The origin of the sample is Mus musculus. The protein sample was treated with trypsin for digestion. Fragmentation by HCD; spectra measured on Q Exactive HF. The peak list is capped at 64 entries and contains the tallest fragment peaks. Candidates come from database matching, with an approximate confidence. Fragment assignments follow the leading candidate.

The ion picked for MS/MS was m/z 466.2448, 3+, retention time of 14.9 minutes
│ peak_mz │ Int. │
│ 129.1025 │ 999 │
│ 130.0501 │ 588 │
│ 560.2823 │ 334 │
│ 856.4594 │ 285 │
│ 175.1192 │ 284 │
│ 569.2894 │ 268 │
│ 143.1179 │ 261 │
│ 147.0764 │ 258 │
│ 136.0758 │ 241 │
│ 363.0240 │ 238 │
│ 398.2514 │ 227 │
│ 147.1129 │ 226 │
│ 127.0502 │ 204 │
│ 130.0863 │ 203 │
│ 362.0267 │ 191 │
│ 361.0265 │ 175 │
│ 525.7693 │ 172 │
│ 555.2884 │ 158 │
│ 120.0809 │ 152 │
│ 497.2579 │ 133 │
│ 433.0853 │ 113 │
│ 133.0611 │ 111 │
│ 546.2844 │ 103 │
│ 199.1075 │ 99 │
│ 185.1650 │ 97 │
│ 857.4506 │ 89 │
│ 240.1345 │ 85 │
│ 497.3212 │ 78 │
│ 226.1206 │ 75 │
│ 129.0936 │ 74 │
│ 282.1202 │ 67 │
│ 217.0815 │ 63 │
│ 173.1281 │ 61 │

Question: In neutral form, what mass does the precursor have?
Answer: Applying (m/z − 1.00728) × 3 yields 1395.713 Da.

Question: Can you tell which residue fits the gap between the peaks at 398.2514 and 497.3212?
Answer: A residue mass of 99.0684, that of valine (V), matches the observed gap of 99.0698.

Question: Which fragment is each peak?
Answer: 120.0809 b2-NH3^2, 130.0501 y1-NH3, 147.0764 y1, 282.1202 internal HGS, 398.2514 b4, 497.2579 b9^2, 497.3212 b5, 525.7693 b10^2, 560.2823 b11-H2O^2, 569.2894 b11^2, 856.4594 b8

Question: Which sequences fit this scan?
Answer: RVAAVETEHGSIQ
Certainty: confident, 99%

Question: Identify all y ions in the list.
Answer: y1.

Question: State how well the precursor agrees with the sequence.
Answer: theoretical_mz=466.2442; error=+1.4 ppm.

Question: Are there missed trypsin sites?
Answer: Total missed: 1 (after R1).